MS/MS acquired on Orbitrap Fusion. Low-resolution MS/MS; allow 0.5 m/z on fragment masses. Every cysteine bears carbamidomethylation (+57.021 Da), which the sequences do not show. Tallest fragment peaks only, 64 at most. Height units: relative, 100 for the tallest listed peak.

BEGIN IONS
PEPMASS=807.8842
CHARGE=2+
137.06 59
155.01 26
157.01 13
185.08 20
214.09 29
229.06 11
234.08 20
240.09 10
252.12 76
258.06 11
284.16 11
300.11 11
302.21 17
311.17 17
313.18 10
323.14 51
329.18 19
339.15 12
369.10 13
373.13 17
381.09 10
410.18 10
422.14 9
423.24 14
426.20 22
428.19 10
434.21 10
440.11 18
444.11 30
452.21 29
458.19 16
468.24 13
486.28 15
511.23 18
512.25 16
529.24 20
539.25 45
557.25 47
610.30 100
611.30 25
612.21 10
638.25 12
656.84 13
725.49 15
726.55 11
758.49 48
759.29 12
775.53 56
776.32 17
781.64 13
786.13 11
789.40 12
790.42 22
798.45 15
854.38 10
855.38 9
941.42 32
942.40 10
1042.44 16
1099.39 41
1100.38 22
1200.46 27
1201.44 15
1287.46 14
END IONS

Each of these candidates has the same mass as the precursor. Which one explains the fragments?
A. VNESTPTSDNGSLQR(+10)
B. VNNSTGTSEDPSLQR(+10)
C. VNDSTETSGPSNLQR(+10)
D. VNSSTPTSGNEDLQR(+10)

Candidate B. Series b and y, matched ions: 6 for A, 14 for B, 7 for C and 5 for D.

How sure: high, 99%
Annotation: [(185.08, "y1"), (214.09, "b2"), (300.11, "a3"), (311.17, "b3-NH3"), (313.18, "y2"), (426.20, "y3"), (610.30, "y5"), (611.30, "y5 M+1"), (758.49, "y14++"), (854.38, "y7"), (941.42, "y8"), (942.40, "y8 M+1"), (1042.44, "y9"), (1099.39, "y10"), (1100.38, "y10 M+1"), (1200.46, "y11"), (1201.44, "y11 M+1"), (1287.46, "y12")]